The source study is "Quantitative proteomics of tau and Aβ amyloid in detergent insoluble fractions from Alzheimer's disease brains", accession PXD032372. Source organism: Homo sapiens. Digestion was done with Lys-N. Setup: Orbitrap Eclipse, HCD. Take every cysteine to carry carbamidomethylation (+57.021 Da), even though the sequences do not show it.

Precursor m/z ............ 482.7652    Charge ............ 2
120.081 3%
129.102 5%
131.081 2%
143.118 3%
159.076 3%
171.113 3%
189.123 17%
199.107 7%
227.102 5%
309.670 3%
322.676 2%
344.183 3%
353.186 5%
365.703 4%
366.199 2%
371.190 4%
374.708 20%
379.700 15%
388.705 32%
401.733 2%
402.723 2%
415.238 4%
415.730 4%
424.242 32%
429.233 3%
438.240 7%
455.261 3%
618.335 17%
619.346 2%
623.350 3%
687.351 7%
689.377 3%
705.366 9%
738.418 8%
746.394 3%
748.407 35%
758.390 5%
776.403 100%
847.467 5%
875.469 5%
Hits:
* KRAFDSAVA (99%)
Mods: none | Backbone bonds with an ion: 4 of 8 | Organism: Homo sapiens
Identified fragments:
m/z 120.08: Imm-F
m/z 131.08: int SA-CO
m/z 159.08: int SA
m/z 171.11: y2-H2O
m/z 189.12: y2
m/z 309.67: b5++
m/z 344.18: b6-H2O++
m/z 353.19: b6++
m/z 379.70: b7-H2O++
m/z 388.71: b7++
m/z 429.23: b8-H2O++
m/z 438.24: b8++
m/z 618.34: b5
m/z 687.35: b6-H2O
m/z 705.37: b6
m/z 748.41: a7
m/z 758.39: b7-H2O
m/z 776.40: b7
m/z 875.47: b8